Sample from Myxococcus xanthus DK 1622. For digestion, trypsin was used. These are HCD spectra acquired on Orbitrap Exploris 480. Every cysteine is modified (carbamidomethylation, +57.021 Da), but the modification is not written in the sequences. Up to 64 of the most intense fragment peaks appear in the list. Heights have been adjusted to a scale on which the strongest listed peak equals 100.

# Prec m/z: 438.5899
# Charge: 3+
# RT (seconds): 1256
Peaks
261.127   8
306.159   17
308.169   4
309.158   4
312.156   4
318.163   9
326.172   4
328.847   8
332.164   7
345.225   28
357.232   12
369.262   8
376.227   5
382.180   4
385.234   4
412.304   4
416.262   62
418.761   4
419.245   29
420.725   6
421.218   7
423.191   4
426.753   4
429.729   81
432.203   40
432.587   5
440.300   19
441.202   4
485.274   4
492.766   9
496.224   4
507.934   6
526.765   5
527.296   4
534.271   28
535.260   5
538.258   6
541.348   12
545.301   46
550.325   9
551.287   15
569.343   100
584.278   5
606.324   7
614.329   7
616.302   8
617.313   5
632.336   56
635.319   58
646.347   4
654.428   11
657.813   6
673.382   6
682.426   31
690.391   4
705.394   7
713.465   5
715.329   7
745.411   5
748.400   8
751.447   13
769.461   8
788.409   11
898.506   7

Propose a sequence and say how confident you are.
RLVAELSEAVAR
Confidence: 99%

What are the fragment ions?
m/z 345.225: y3
m/z 369.262: b3
m/z 376.227: b7-H2O(2+)
m/z 385.234: b7(2+)
m/z 412.304: a4
m/z 416.262: y4
m/z 432.587: precursor-H2O(3+)
m/z 440.300: b4
m/z 485.274: b9(2+)
m/z 527.296: y5-H2O
m/z 541.348: a5
m/z 545.301: y5
m/z 569.343: b5
m/z 614.329: y6-H2O
m/z 632.336: y6
m/z 654.428: a6
m/z 682.426: b6
m/z 751.447: b7-H2O
m/z 769.461: b7
m/z 898.506: b8

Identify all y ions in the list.
y3, y4, y5 and y6.